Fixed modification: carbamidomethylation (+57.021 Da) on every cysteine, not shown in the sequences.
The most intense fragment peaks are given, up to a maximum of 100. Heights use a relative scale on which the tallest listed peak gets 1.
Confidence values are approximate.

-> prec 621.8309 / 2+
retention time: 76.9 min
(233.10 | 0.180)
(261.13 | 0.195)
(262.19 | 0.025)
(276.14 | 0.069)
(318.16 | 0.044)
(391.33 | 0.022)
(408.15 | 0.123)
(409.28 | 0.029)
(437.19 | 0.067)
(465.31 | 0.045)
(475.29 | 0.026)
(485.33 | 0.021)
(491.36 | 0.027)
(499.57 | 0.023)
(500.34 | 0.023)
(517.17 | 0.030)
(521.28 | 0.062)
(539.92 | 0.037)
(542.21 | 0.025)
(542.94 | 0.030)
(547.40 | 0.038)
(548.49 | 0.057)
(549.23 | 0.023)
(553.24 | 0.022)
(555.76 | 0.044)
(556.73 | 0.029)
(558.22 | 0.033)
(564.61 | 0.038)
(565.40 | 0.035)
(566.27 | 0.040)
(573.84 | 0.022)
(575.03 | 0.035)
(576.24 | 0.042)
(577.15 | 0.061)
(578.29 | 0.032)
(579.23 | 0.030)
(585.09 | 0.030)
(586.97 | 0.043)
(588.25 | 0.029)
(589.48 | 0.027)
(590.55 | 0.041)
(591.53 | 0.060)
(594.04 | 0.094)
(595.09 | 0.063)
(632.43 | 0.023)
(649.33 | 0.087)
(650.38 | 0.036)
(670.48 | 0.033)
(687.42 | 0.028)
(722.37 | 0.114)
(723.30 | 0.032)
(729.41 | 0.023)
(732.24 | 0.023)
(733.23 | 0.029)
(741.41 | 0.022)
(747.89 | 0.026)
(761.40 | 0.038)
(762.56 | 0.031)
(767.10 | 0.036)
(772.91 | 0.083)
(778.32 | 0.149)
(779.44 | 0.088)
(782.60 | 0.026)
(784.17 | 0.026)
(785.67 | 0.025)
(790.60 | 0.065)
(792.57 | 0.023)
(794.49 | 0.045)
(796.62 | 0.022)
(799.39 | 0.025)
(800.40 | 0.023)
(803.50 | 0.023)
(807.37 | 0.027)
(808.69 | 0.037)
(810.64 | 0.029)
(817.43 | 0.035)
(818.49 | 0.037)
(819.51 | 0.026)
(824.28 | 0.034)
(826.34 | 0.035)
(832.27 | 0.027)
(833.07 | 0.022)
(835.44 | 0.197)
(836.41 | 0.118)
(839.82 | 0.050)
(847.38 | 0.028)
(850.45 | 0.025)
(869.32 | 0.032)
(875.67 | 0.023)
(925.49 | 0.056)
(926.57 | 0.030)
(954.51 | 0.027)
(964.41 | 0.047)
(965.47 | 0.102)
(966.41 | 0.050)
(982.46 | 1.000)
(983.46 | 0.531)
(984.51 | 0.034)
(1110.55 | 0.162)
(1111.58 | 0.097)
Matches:
1) FLGFEQIFKN - confident
PTMs: none | Elemental formula: C61H87N13O15 | Calculated mass: 1241.6445 Da | Precursor mass error: +2.2 ppm | Explained intensity: 59% | Bond coverage: 7 of 9 | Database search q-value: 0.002
Annotated peaks: 982.46 is y8, 983.46 is y8 iso1, 835.44 is b7, 261.13 is y2 or b2, 233.10 is a2, 1110.55 is b9, 778.32 is y6, 408.15 is y3, 836.41 is b7 iso1, 722.37 is b6, 965.47 is b8-NH3 or y8-NH3, 1111.58 is b9 iso1, 779.44 is y6 iso1, 649.33 is y5, 437.19 is a4, 521.28 is y4, 925.49 is y7, 465.31 is b4, 318.16 is b3, 576.24 is b5-H2O, 761.40 is y6-NH3, 650.38 is y5 iso1, 817.43 is b7-H2O, 723.30 is b6 iso1, 926.57 is y7 iso1, 409.28 is y3 iso1

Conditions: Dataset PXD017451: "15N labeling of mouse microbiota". Recorded for this sample: organism: Mus musculus gut microbiota; material: stool; treatment: 15N-labelled diet; mixture: labelled sample plus unlabelled day 0 reference. Cleaved with trypsin. Instrument: LTQ Orbitrap Elite (fragmentation by CID). Fragment masses are of low resolution, good to about 0.5 m/z.